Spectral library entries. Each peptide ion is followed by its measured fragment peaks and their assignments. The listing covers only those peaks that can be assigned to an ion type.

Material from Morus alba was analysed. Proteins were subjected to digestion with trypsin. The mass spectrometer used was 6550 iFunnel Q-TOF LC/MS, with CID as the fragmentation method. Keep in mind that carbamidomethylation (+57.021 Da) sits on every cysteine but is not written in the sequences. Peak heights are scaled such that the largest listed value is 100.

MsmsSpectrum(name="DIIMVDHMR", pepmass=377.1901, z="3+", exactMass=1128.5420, peaks={72.079: (3, "imm V"), 86.096: (17, "imm L/I"), 88.038: (2, "a1"), 158.093: (1, "y1-NH3"), 201.123: (100, "a2"), 217.137: (16, "internal IM-CO"), 229.115: (23, "b2"), 245.131: (5, "internal IM"), 279.625: (2, "y4++"), 306.153: (1, "y2"), 329.161: (11, "y5++"), 371.185: (3, "prec-H2O+++"), 386.162: (2, "y6-NH3++"), 394.679: (27, "y6++"), 426.185: (2, "y3-NH3"), 443.216: (13, "y3"), 451.225: (77, "y7++"), 558.240: (13, "y4"), 657.310: (16, "y5"), 788.351: (4, "y6")})
Confidence: secure

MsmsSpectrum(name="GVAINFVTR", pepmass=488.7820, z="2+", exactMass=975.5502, peaks={72.079: (29, "imm V"), 86.094: (42, "imm L/I"), 129.101: (98, "a2"), 157.096: (66, "b2"), 175.121: (15, "y1"), 228.133: (100, "b3"), 276.167: (29, "y2"), 299.171: (9, "internal AIN"), 341.216: (29, "b4"), 375.235: (15, "y3"), 410.743: (9, "y7++"), 446.238: (8, "internal AINF"), 455.259: (13, "b5"), 460.269: (10, "y8++"), 479.772: (6, "prec-H2O++"), 480.260: (7, "prec-NH3++"), 522.297: (27, "y4"), 585.299: (20, "b6-NH3"), 602.325: (6, "b6"), 619.318: (13, "y5-NH3"), 636.348: (64, "y5"), 749.430: (29, "y6"), 803.453: (6, "y7-NH3"), 820.465: (65, "y7")})
Confidence: secure